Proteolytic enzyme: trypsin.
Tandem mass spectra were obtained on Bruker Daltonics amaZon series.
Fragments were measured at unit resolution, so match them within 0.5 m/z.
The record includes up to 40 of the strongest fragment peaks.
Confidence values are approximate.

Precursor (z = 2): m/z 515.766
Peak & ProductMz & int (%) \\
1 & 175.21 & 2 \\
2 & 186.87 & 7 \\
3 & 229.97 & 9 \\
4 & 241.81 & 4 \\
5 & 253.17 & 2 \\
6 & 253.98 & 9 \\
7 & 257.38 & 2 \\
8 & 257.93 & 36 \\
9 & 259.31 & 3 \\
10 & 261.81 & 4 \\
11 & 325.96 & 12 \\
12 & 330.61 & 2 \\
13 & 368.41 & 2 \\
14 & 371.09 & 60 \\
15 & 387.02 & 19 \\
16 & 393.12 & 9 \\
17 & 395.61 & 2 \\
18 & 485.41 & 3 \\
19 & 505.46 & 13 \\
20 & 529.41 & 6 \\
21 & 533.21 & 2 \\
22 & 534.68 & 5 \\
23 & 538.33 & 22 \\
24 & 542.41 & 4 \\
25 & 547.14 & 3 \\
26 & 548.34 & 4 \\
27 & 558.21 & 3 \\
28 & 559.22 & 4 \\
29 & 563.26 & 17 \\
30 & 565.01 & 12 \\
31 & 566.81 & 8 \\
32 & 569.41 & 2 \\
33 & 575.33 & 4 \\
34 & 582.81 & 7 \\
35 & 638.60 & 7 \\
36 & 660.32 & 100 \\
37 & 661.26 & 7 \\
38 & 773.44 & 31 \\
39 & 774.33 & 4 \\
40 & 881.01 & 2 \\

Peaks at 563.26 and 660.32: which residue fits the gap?
The difference is 97.06, which corresponds to proline (P), residue mass 97.05.

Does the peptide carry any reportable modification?
No modification to report.

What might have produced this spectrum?
- AWLPGIMSR, probability 99%

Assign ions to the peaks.
175.21 (y1 +R) | 393.12 (y3 +MS) | 253.98 (y4^2 +I) | 563.26 (y5 +G) | 660.32 (y6 +P) | 773.44 (y7 +L) | 387.02 (y7^2) | 257.93 (b2 +AW) | 371.09 (b3 +L) | 229.97 (a2) | 661.26 (y6 iso1) | 774.33 (y7 iso1)

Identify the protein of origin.
inorganic diphosphatase (ppaC, K0NEB5), residues 285 to 293.

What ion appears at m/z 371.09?
At m/z 371.09: b3, corresponding to the first 3 residues (AWL), charge 1+.